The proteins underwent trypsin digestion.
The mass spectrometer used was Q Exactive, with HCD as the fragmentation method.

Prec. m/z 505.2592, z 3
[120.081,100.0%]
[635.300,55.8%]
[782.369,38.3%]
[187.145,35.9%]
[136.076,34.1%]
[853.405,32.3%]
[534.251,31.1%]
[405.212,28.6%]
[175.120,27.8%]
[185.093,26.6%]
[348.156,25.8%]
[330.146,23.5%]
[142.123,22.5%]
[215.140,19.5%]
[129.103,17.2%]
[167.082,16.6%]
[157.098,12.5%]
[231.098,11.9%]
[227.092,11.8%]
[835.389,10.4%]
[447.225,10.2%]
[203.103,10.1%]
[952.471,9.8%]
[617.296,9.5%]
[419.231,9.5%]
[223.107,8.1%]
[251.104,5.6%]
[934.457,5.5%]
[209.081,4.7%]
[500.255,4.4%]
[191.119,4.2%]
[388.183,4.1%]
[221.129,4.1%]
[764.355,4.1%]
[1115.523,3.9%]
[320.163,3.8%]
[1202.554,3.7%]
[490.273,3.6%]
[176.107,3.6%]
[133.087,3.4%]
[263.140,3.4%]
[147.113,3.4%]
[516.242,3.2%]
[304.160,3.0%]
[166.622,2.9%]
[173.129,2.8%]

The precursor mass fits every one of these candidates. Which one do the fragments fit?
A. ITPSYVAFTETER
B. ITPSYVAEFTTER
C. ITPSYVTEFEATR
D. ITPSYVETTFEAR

A, i.e. ITPSYVAFTETER. Matched ions (b and y): 11 for A, 9 for B, 6 for C and 6 for D.

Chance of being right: 0.99
Labelled peaks: imm F at 120.081 | imm Y at 136.076 | internal-PS-CO at 157.098 | internal-PS-H2O at 167.082 | y1 at 175.120 | internal-PS at 185.093 | a2 at 187.145 | internal-TE-CO at 203.103 | b2 at 215.140 | internal-SY-CO at 223.107 | internal-TE at 231.098 | internal-SY at 251.104 | internal-YV at 263.140 | y2 at 304.160 | internal-AFT at 320.163 | internal-PSY-H2O at 330.146 | internal-PSY at 348.156 | y3-NH3 at 388.183 | y3 at 405.212 | internal-VAFT at 419.231 | internal-PSYV at 447.225 | y4-H2O at 516.242 | y4 at 534.251 | y5-H2O at 617.296 | y5 at 635.300 | y6-H2O at 764.355 | y6 at 782.369 | y7-H2O at 835.389 | y7 at 853.405 | y8-H2O at 934.457 | y8 at 952.471 | y9 at 1115.523 | y10 at 1202.554